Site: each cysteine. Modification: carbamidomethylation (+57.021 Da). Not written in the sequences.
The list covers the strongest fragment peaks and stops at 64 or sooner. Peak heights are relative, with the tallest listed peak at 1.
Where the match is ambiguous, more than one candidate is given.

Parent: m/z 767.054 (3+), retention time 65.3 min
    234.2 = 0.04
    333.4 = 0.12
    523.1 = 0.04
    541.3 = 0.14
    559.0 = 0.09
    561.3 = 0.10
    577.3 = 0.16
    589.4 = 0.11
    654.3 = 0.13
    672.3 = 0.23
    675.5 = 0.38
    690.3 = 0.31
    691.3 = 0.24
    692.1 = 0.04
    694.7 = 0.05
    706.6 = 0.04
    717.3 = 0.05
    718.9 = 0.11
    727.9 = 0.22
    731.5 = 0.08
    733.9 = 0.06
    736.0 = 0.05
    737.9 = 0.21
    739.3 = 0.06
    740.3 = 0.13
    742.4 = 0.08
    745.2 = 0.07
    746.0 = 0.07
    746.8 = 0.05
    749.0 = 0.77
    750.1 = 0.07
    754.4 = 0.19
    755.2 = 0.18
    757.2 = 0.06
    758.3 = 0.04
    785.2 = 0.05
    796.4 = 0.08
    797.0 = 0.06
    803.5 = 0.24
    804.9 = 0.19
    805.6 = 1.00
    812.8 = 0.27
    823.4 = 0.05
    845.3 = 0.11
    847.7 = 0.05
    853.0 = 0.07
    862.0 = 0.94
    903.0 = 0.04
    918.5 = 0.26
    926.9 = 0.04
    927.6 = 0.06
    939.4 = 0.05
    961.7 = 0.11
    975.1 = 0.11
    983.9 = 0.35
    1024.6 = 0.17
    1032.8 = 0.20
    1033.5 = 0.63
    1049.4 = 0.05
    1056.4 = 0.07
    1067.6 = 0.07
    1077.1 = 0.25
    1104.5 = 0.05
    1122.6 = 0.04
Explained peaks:
ion	m/z
y2	234.2
y3	333.4
y5	561.3
y6	675.5
y8	845.3
y10^2+	589.4
y13^2+	749.0
y14^2+	805.6
y15^2+	862.0
y19^2+	1056.4
b6	577.3
b7	690.3
b8	803.5
b11	1122.6
b13^2+	727.9
b15^2+	812.8
b17^2+	927.6
b18^2+	983.9
b19^2+	1033.5
b20^2+	1077.1
b7-18	672.3
b13-18^2+	718.9
b14-18^2+	754.4
b18-18^2+	975.1
b19-18^2+	1024.6
b9 or y16^2+	918.5
Possible identities: {"TSSTSIILDGFNW[+31.9898]AVNDIVSK": "probable, 85%"}
Elemental formula: C101H159N25O36; Theoretical neutral mass: 2298.1380 Da; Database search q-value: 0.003; Neutral mass: 2298.140 Da

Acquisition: The sample was obtained from Verticillium longisporum. The sample: strain: Vl43; material: culture supernatant (exoproteome); medium: simulated xylem medium; time: 4 days in test medium after 4 days pre-culture. Proteins were proteolysed with trypsin. Spectra were recorded on LTQ Orbitrap Velos using CID fragmentation. MS2 resolution: low (0.5 m/z tolerance).